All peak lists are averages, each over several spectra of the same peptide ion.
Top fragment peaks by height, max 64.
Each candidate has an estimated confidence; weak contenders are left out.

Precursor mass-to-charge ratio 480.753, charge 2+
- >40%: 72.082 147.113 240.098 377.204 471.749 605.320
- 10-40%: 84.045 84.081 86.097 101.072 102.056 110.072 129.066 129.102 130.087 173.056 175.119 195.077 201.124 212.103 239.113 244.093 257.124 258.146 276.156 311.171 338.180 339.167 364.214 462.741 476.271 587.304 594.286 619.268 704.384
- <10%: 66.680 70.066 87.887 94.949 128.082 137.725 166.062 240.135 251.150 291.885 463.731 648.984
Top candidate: QQVEVTEK - near certain
Matched intensity: 66%
Peak labels: {"precursor-H2O++": 471.75, "imm. V": 72.08, "b2-NH3": 240.10, "y3": 377.20, "y1": 147.11, "y5": 605.32, "y4": 476.27, "imm. E-H2O": 84.05, "y1-H2O": 129.10, "y6": 704.38, "b3-NH3": 339.17, "imm. K-NH3": 84.08, "imm. E": 102.06, "y2-H2O": 258.15, "b2-H2O": 239.11, "y2": 276.16, "y1-NH3": 130.09, "a1": 101.07, "y5-H2O": 587.30, "internal VT": 201.12, "b2": 257.12, "b3-H2O": 338.18}

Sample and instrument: Species of origin: Escherichia coli. The spectra were recorded with HCD fragmentation.